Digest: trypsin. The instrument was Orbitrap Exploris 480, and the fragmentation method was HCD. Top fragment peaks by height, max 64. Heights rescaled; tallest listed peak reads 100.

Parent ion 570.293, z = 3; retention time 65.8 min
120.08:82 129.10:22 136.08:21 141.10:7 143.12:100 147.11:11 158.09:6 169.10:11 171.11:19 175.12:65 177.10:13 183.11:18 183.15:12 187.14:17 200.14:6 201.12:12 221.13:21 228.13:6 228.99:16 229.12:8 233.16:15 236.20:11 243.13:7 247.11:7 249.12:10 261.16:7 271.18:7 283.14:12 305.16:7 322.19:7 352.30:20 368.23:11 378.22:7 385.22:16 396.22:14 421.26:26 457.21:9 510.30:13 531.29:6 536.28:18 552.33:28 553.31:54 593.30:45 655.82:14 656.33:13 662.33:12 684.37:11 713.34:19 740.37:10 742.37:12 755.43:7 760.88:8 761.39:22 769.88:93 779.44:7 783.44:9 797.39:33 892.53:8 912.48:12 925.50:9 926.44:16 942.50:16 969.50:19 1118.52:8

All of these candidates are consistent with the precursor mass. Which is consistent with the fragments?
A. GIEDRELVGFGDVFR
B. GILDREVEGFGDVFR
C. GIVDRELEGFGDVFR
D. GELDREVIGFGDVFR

B

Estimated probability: 0.99
Ions assigned: y1 175.12 | y2 322.19 | y3 421.26 | y4 536.28 | y5 593.30 | y6 740.37 | y7 797.39 | y8 926.44 | y11²⁺ 655.82 | y12²⁺ 713.34 | y13²⁺ 769.88 | b2 171.11 | b6 684.37 | b7 783.44 | b8 912.48 | b9 969.50 | y1-NH3 158.09 | y2-NH3 305.16 | y13-H2O²⁺ 760.88 | a2 143.12 | int(LD-CO) 201.12 | int(LD) 229.12 | int(LDR) 385.22 | Imm-F 120.08